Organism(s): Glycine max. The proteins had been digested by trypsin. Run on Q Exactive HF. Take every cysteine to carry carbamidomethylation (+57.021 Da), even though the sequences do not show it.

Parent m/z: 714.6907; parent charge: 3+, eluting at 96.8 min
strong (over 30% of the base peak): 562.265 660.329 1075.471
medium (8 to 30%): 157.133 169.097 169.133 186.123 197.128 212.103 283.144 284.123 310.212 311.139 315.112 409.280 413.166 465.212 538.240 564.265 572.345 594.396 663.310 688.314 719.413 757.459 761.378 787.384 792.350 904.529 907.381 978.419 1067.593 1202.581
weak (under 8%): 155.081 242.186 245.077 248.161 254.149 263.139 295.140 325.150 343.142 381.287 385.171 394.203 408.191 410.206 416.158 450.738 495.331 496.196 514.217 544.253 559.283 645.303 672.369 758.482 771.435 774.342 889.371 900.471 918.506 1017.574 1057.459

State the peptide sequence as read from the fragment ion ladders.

Precursor (3+) at m/z 714.6907: neutral mass 2141.050 Da.

Reading the y ions from the C-terminus, with water plus a proton (19.018) as the start:
y2 248.161: +229.143 = a mass that would fit K + T
y3 408.191: +160.030 = C(+57.02)
y4 465.212: +57.021 = G
y5 562.265: +97.053 = P
y6 663.310: +101.045 = T
y7 792.350: +129.040 = E
y8 907.381: +115.031 = D
y9 978.419: +71.038 = A
y10 1075.471: +97.052 = P
Final y -> MH+: 1066.59 = an unread stretch

The b series is read from the N-terminus and starts from a proton (1.007):
b2 186.123: +185.116 = a mass that would fit G + K
b? 495.331: +309.208 = an unread stretch
b? 594.396: +99.065 = V
b? 757.459: +163.063 = Y
b? 904.529: +147.070 = F
b? 1067.593: +163.064 = Y

Combined: [gap 185.116][gap 309.208]VYFYPADETPGC[gap 229.143]. These steps give only the mass of each gap.

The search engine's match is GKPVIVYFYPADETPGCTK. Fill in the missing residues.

The gap of 185.116 is GK, calculated 185.116.
The gap of 309.208 is PVI, calculated 309.205.
The gap of 229.143 is TK, calculated 229.143.
Its calculated mass is 2141.050 Da, and the precursor gives 2141.050.

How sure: very high
Matched peaks: 155.08 = internal PG, 169.10 = b2-NH3, 169.13 = internal PV-CO, 186.12 = b2, 197.13 = internal PV, 245.08 = internal DE, 248.16 = y2, 263.14 = internal VY, 283.14 = internal YF-CO, 284.12 = internal PAD, 310.21 = internal PVI, 311.14 = internal YF, 315.11 = internal PGC, 385.17 = internal ETPG, 408.19 = y3, 409.28 = internal PVIV, 410.21 = internal VYF, 413.17 = internal PADE, 416.16 = internal TPGC, 465.21 = y4, 495.33 = b5, 514.22 = internal PADET, 538.24 = y10++, 544.25 = y5-H2O, 562.27 = y5, 572.35 = internal PVIVY, 594.40 = b6, 645.30 = y6-H2O, 663.31 = y6, 719.41 = internal PVIVYF, 757.46 = b7, 774.34 = y7-H2O, 792.35 = y7, 889.37 = y8-H2O, 904.53 = b8, 907.38 = y8, 978.42 = y9, 1057.46 = y10-H2O, 1067.59 = b9, 1075.47 = y10